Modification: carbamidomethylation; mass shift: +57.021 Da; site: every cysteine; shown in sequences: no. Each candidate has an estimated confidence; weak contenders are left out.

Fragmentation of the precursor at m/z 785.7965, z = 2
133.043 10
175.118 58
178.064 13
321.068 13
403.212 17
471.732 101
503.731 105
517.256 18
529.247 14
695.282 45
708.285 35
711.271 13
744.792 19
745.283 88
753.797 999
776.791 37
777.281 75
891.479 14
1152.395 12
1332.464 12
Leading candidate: CCEDGM(ox)RENPMR
Posterior probability: 0.90
Not ruled out: none found
Modifications: oxidation on M6; Elemental formula: C57H95N21O23S4; Monoisotopic mass: 1569.5793 Da; Precursor error: -0.5 ppm; Matched intensity: 84%; Backbone bonds with an ion: 5 of 11; Protein: Complement C3 (C3, P01024); Neutral mass: 1569.578 Da
Identified fragments: a1 133.043 | y1 175.118 | b2 321.068 | y3 403.212 | y8-CH4SO^2 471.732 | y8^2 503.731 | y4 517.256 | precursor-CH4SO^2 753.797 | precursor-H2O^2 776.791 | precursor-NH3^2 777.281

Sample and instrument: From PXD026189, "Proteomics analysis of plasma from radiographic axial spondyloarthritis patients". Organism of origin: Homo sapiens. Sample conditions: material: depleted plasma; time: baseline; treatment: none (pre-treatment); clinical group: axial spondyloarthritis, responder. Proteins were digested with trypsin. What were the spectra measured on? Q Exactive HF.